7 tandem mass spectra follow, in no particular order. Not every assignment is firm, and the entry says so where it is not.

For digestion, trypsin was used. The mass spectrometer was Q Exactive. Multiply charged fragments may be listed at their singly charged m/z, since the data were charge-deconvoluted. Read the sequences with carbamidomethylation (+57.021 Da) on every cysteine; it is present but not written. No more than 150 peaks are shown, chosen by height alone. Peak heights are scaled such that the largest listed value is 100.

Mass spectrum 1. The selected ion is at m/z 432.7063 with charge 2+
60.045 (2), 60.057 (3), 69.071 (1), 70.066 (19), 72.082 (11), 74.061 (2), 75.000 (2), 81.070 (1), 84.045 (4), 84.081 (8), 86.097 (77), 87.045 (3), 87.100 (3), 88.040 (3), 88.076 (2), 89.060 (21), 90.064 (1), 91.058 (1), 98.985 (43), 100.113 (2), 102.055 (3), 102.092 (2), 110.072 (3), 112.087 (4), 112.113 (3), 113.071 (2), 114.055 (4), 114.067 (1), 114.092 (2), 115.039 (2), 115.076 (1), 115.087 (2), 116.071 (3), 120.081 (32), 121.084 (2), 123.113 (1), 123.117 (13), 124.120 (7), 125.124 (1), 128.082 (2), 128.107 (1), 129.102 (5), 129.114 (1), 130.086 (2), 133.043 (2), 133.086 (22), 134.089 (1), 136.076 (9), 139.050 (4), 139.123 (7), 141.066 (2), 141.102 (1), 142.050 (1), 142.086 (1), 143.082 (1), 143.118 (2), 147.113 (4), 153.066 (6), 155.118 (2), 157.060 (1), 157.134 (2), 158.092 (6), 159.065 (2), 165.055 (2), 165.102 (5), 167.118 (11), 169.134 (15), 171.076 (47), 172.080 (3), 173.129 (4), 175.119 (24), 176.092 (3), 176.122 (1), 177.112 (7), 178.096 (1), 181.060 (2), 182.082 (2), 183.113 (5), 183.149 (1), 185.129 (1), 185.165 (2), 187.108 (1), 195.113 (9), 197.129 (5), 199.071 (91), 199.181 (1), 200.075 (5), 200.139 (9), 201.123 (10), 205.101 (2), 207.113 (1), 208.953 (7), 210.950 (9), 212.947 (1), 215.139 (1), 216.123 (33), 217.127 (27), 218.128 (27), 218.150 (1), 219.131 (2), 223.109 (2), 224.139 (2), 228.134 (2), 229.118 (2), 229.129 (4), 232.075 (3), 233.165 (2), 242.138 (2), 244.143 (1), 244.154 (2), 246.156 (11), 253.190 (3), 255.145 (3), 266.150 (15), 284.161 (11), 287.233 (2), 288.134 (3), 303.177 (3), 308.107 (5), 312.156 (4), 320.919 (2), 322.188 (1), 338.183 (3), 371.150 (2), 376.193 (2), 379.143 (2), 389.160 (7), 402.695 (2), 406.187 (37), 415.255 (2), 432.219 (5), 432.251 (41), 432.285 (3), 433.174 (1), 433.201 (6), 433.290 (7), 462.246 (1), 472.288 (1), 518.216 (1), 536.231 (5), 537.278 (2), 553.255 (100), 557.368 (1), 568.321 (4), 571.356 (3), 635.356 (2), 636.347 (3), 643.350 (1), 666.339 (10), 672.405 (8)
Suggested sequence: (+26.02)-DGLFCAR
ID confidence: very likely
Alternative assignments: none found
Bond coverage: 6 of 6 | Residues whose order the peaks leave open: none
Fragment annotation: y4 (553.26), b2 (199.07), immonium L/I (86.10), a2 (171.08), y3 (406.19), immonium F (120.08), y1 (175.12), a3 (284.16), y2 (246.16), y5 (666.34), y3-NH3 (389.16), y1-NH3 (158.09), y4-NH3 (536.23), b2 13C (200.08), FC internal (308.11), immonium R-NH3 (112.09), b3 (312.16), y2-NH3 (229.13), a1 (114.06), immonium L/I 13C (87.10), immonium D (88.04), CA internal (232.08), a2 13C (172.08), immonium C(cam) (133.04), immonium F 13C (121.08), b2-H2O (181.06), FCA internal (379.14), y1 13C (176.12), b1 (142.05), immonium R (129.11)

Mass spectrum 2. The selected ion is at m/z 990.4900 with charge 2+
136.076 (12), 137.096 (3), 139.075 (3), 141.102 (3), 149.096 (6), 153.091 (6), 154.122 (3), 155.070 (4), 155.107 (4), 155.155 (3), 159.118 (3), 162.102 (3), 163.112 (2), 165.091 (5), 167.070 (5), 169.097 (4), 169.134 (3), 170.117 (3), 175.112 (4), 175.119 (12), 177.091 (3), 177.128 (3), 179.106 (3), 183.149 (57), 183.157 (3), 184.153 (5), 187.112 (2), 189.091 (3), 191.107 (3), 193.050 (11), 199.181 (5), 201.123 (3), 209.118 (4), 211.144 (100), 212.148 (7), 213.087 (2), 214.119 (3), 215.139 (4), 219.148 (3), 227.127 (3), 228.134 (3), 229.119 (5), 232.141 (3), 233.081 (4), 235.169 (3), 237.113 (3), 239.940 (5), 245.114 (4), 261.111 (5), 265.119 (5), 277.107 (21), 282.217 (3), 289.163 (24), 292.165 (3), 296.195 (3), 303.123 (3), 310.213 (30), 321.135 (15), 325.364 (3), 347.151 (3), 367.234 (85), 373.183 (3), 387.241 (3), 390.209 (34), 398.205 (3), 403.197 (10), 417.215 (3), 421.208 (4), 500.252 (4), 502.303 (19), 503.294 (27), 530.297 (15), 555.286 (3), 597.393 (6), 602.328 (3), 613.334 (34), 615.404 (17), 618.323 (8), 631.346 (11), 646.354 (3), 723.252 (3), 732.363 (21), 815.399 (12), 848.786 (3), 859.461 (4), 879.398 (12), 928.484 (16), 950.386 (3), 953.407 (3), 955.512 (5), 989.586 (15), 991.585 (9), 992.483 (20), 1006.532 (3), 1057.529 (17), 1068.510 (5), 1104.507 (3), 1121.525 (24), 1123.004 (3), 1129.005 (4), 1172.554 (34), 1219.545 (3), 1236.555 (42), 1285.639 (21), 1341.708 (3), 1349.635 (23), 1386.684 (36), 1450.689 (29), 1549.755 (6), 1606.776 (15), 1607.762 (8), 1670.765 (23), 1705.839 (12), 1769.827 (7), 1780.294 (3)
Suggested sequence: (+26.02)-LAVGYTLDELM(+15.99)NDITGGR
ID confidence: very likely
Alternative assignments: none found
Bond coverage: 16 of 17 | Residues whose order the peaks leave open: L1-A2
Fragment annotation: b2 (211.14), b4 (367.23), a2 (183.15), y11 (1236.56), y13-CH4SO (1386.68), y4 (390.21), y11-CH4SO (1172.55), b6-H2O (613.33), b3 (310.21), y13 (1450.69), y5 (503.29), y10 (1121.53), y3 (289.16), y12 (1349.64), y15 (1670.77), y7 (732.36), y12-CH4SO (1285.64), y9 (992.48), a5 (502.30), y10-CH4SO (1057.53), y9-CH4SO (928.48), b5 (530.30), y15-CH4SO (1606.78), y8-CH4SO (815.40), y8 (879.40), y1 (175.12), immonium Y (136.08), y16-CH4SO (1705.84), b6 (631.35), y6 (618.32), y16 (1769.83), b2 13C (212.15), y14-CH4SO (1549.76), a2 13C (184.15), LD internal (229.12), YT internal (265.12), VGYT internal (421.21), b8 (859.46), TL internal (215.14), AVG internal (228.13), y10-NH3 (1104.51), y4-NH3 (373.18), a3 (282.22), y2 (232.14), LD-CO internal (201.12)

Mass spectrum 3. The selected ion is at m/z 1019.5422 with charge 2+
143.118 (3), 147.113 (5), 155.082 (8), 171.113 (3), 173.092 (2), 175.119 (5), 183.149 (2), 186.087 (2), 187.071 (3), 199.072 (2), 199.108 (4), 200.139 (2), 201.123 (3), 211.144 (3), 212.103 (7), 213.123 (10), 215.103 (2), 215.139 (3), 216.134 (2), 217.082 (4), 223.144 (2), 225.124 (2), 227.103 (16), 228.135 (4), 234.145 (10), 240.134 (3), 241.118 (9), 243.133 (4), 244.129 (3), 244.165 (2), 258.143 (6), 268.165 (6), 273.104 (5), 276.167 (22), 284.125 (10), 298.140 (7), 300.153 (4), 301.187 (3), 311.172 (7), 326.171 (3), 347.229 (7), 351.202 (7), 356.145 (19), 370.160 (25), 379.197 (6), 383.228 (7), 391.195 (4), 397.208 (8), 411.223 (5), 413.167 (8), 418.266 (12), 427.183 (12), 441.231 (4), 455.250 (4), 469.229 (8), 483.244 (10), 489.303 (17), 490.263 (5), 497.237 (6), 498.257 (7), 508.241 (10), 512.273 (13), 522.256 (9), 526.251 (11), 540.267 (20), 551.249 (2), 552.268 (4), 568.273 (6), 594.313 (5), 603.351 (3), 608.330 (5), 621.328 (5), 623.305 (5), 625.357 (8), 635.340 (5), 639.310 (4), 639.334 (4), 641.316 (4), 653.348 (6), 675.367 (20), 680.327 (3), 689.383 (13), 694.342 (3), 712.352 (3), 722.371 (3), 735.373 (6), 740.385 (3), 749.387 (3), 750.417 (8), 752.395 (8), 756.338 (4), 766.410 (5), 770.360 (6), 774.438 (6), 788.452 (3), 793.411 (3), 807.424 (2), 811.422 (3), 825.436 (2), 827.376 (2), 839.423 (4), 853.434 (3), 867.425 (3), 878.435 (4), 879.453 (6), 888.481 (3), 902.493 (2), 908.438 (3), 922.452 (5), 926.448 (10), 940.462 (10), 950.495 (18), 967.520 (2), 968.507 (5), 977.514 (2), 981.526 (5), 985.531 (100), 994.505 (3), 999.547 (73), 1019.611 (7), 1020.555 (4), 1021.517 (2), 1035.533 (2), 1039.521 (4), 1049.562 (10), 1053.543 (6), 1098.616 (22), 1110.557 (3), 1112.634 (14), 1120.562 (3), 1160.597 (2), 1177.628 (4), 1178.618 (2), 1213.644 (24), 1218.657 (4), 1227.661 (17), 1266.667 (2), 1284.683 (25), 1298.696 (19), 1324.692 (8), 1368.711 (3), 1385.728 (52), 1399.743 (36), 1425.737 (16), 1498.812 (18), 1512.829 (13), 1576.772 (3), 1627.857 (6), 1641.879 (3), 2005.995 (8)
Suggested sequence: unassigned

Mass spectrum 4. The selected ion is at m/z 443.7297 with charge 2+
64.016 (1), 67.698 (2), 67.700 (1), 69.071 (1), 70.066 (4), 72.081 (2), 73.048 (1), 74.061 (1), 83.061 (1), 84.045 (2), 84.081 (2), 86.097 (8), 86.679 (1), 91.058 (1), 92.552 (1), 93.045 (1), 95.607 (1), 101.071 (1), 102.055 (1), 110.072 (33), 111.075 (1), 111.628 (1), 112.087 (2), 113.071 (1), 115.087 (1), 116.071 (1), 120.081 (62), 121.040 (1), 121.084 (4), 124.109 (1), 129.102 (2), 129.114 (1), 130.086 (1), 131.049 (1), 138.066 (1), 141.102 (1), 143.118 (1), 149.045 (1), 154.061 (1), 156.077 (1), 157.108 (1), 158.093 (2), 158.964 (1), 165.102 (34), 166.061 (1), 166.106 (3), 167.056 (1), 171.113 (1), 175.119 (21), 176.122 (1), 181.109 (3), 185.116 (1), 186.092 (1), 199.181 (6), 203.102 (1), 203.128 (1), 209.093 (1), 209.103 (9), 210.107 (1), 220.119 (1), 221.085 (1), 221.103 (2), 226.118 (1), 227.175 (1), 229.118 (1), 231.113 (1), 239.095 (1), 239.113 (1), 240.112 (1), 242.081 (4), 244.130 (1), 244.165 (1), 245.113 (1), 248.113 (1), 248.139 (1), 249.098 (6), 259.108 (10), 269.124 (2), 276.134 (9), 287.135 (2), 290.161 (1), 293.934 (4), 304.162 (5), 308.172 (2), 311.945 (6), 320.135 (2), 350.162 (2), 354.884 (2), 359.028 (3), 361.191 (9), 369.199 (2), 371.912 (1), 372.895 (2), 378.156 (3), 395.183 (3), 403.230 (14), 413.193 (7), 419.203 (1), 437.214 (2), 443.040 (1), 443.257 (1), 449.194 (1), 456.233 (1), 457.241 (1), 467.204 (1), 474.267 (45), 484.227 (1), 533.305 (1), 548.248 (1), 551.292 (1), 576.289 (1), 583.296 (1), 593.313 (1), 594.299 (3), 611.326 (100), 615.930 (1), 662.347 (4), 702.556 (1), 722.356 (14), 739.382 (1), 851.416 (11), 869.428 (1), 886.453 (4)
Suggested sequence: unidentified

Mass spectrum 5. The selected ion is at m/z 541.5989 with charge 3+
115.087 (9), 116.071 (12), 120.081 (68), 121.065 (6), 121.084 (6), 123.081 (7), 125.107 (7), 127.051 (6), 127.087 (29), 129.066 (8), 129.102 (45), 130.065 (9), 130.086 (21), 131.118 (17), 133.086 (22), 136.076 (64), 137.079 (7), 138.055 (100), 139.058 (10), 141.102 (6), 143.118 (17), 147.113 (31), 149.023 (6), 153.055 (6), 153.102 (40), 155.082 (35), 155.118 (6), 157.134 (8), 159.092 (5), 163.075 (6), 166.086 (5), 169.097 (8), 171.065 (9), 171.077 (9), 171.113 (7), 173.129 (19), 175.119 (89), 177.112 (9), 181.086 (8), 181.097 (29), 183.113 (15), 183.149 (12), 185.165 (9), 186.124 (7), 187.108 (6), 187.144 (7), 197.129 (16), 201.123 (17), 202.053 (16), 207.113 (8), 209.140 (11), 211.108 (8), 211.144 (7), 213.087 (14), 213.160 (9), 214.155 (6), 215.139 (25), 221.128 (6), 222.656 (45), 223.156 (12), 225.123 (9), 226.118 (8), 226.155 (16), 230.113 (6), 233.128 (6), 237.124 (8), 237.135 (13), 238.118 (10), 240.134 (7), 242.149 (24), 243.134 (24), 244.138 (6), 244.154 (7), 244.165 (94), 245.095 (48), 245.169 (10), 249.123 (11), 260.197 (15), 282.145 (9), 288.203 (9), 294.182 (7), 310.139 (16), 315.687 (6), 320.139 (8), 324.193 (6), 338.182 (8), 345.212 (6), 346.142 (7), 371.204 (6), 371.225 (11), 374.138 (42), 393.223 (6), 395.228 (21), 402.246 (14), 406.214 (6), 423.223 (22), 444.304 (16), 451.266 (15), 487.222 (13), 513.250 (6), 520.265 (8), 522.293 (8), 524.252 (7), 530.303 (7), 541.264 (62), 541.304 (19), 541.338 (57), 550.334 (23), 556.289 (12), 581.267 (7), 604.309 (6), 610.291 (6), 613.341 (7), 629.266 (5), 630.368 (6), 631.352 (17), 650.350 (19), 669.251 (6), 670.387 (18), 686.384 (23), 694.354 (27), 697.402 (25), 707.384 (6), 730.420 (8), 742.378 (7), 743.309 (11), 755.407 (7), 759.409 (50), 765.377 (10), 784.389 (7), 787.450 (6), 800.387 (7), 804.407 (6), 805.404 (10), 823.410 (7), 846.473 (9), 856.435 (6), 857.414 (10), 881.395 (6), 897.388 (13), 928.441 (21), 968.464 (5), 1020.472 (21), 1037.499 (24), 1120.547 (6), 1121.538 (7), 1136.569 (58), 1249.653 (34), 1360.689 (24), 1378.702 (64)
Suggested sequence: (+42.01)-AMEIVYDEADLRR
ID confidence: very likely
Alternative assignments: none found
Bond coverage: 8 of 12 | Residues whose order the peaks leave open: A1-M2, Y6-D7, A9-D10, L11-R12
Fragment annotation: y1 (175.12), y11 (1378.70), immonium Y (136.08), y9 (1136.57), y6 (759.41), b2 (245.10), y3++ (222.66), b3 (374.14), y10 (1249.65), y11-H2O (1360.69), y8 (1037.50), y8-NH3 (1020.47), y3 (444.30), b4 (487.22), y3++ 13C (223.16), y7-NH3 (857.41), y6-NH3 (742.38), immonium Y 13C (137.08), a3 (346.14), y5-NH3 (613.34), y7-H2O (856.44), y6-H2O++ (371.20), y5 (630.37), y5++ (315.69)

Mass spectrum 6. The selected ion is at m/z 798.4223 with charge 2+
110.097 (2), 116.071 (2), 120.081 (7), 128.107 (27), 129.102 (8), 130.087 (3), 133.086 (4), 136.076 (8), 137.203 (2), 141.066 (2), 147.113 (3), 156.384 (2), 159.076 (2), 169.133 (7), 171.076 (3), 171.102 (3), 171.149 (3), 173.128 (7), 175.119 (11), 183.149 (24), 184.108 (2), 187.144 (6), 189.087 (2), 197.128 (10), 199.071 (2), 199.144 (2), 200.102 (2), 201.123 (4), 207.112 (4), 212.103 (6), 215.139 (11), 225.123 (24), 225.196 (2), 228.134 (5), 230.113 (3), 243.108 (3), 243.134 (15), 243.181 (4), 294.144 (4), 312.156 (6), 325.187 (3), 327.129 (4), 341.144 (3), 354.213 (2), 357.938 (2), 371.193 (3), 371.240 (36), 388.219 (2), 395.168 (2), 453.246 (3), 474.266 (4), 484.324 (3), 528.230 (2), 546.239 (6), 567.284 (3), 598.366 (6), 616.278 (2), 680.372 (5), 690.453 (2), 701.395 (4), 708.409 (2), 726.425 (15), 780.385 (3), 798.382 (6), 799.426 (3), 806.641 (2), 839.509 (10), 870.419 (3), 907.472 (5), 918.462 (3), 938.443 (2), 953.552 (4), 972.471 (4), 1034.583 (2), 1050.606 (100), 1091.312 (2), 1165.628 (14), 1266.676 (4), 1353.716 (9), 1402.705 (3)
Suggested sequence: (+42.01)-LSSTDPNLQNIPVR
ID confidence: very likely
Alternative assignments: none found
Bond coverage: 11 of 13 | Residues whose order the peaks leave open: L1-S2, P12-V13
Fragment annotation: y9 (1050.61), y3 (371.24), a1 (128.11), b2-H2O (225.12), y6 (726.43), b2 (243.13), y10 (1165.63), a2 (215.14), y1 (175.12), PV internal (197.13), y7 (839.51), y12 (1353.72), PV-CO internal (169.13), y5 (598.37), b5 (546.24), b3-H2O (312.16), PN internal (212.10), PNLQNI internal (680.37), NL internal (228.13), y8 (953.55), y11 (1266.68), DPN internal (327.13), y4 (484.32), PNLQN internal (567.28), PNLQ internal (453.25), PNL internal (325.19), QN internal (243.11), ST-H2O internal (171.08), b8 (870.42), b5-H2O (528.23), PN-CO internal (184.11), y3-NH3 (354.21), ST internal (189.09)

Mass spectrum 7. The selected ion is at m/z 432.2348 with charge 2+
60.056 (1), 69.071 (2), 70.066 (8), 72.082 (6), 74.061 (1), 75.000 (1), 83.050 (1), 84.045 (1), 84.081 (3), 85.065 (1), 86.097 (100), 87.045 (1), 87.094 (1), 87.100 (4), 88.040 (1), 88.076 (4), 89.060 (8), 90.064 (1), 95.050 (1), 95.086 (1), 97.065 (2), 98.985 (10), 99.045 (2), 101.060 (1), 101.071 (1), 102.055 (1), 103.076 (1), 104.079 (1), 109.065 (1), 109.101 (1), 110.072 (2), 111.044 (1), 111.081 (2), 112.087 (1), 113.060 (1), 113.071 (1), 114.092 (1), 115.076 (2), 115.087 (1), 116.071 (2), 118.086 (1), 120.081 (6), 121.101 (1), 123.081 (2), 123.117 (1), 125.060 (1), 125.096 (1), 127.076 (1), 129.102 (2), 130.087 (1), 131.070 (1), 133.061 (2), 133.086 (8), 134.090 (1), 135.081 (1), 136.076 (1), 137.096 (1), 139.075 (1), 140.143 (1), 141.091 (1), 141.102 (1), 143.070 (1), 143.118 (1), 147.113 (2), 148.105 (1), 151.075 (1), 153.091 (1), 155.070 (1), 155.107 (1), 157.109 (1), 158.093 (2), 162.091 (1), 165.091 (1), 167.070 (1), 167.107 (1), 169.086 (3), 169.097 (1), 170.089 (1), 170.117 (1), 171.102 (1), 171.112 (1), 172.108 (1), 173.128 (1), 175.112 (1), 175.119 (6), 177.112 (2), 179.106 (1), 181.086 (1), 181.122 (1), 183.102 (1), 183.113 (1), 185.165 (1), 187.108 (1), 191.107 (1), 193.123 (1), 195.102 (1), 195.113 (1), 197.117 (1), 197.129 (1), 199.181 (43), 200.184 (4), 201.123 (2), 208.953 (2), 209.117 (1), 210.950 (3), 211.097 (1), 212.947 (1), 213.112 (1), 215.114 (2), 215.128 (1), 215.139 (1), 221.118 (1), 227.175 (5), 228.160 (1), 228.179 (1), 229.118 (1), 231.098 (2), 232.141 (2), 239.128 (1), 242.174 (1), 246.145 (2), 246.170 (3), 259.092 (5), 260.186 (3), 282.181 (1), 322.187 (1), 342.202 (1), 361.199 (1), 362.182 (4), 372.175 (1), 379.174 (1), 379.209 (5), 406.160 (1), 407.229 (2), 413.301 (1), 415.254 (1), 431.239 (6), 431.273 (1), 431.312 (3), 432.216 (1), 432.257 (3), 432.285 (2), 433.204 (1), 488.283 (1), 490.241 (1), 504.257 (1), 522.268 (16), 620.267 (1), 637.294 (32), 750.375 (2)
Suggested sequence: LIDE(+14.02)FGR
ID confidence: very likely
Alternative assignments: none found
Bond coverage: 6 of 6 | Residues whose order the peaks leave open: none
Fragment annotation: immonium L/I (86.10), a2 (199.18), y5 (637.29), y4 (522.27), y1 (175.12), immonium F (120.08), DE(+14.02) internal (259.09), b2 (227.18), y3 (379.21), a2 13C (200.18), y3-NH3 (362.18), immonium L/I 13C (87.10), y2 (232.14), y6 (750.38), y1-NH3 (158.09), y2-NH3 (215.11), ID-CO internal (201.12), DE(+14.02)-CO internal (231.10), b3 (342.20), y5-NH3 (620.27), immonium R-NH3 (112.09), ID internal (229.12), immonium D (88.04), DE(+14.02)F internal (406.16), y4-H2O (504.26), b2 13C (228.18), IDE(+14.02) internal (372.18), y1-H2O (157.11), y3-H2O (361.20)